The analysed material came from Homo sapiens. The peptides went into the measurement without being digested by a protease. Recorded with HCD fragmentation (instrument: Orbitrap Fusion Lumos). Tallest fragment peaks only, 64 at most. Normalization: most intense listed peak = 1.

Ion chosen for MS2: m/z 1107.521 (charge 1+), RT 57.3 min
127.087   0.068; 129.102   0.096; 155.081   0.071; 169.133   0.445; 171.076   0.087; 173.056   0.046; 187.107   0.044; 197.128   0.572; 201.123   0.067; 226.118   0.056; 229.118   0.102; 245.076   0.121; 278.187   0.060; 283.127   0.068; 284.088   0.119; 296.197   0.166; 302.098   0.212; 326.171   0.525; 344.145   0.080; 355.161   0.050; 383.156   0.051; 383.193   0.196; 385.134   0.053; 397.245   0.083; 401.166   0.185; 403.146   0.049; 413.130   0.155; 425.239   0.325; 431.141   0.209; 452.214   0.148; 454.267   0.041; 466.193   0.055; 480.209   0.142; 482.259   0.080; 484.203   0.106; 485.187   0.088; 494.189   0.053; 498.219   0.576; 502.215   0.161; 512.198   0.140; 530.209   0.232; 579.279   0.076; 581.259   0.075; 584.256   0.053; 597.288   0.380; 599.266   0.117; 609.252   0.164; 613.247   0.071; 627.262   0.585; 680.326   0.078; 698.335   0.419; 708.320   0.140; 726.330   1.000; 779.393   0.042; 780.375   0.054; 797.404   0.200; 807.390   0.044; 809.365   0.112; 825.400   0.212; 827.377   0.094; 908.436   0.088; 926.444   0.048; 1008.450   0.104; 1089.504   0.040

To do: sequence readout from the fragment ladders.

The precursor m/z of 1107.521 at charge 1+ translates to a neutral mass of 1106.514 Da.

The b series goes from the N-terminus, and its starting value is a proton (1.007):
b2 197.128: +196.121 = a gap that may be P + V (this step gives no order)
b3 296.197: +99.069 = V
b4 425.239: +129.042 = E
b5 482.259: +57.020 = G
b6 597.288: +115.029 = D
b7 726.330: +129.042 = E
b8 825.400: +99.070 = V
b9 926.444: +101.044 = T
From the last b ion to the whole peptide (MH+, less water): 163.07 = Y

From these steps alone: [gap 196.121]VEGDEVTY.

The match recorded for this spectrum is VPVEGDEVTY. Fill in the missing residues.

VP weighs 196.121, for the gap of 196.121.
Whole peptide: calculated 1106.513 Da, measured 1106.514.

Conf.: 0.99
Identified fragments:
169.13 a2
197.13 b2
283.13 y2
284.09 int EGD-H2O
296.20 b3
302.10 int EGD
326.17 int PVE
344.15 int DEV
383.19 int PVEG
397.25 a4
401.17 int VEGD
425.24 b4
431.14 int EGDE
454.27 a5
482.26 b5
498.22 int PVEGD
579.28 b6-H2O
597.29 b6
627.26 int PVEGDE
698.34 a7
708.32 b7-H2O
726.33 b7
797.40 a8
807.39 b8-H2O
825.40 b8
908.44 b9-H2O
926.44 b9
1008.45 y9
1089.50 p-H2O